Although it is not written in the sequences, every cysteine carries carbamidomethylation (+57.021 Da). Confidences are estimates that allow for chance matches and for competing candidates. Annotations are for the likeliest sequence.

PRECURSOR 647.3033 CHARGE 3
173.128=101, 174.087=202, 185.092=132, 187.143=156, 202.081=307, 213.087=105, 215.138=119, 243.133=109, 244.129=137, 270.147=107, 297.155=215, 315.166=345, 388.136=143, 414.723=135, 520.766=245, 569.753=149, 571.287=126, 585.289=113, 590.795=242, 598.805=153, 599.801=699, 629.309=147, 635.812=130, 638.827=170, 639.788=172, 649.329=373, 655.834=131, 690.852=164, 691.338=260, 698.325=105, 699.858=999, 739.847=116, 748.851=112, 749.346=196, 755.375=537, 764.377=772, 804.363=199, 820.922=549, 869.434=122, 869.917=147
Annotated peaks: 569.753 is y10++ | 698.325 is y13++ | 748.851 is y14++ | 869.917 is y16++ | 202.081 is b2 | 315.166 is b3 | 804.363 is b15++ | 414.723 is y8-H3PO4++ | 520.766 is y10-H3PO4++ | 571.287 is y11-H3PO4++ | 599.801 is y12-H3PO4++ | 639.788 is y12-H2O++ | 649.329 is y13-H3PO4++ | 699.858 is y14-H3PO4++ | 739.847 is y14-H2O++ | 764.377 is y15-H3PO4++ | 820.922 is y16-H3PO4++ | 297.155 is b3-H2O | 755.375 is b15-H3PO4++ | 174.087 is a2 | 185.092 is internal PD-CO | 213.087 is internal PD | 215.138 is internal LE-CO | 243.133 is internal LE | 749.346 is y14++ 13C
Leading candidate: NSLETVGTPDS(+79.97)GRGRGEK
Confidence: near certain
Modifications: phosphorylation on S11
Theoretical neutral mass: 1938.8796 Da
Cleavages seen: 6 of 17
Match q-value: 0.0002
Protein's organism: Mus musculus

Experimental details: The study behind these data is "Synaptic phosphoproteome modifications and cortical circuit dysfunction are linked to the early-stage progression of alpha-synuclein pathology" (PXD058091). Species: Mus musculus. Conditions of this sample: strain: C57; material: sensorimotor cortex homogenate; treatment: alpha-synuclein preformed fibrils; time: 3 months post-injection; extract: phosphopeptide enrichment (PolyMAC). The proteins underwent trypsin digestion. These are HCD spectra acquired on Orbitrap Fusion Lumos.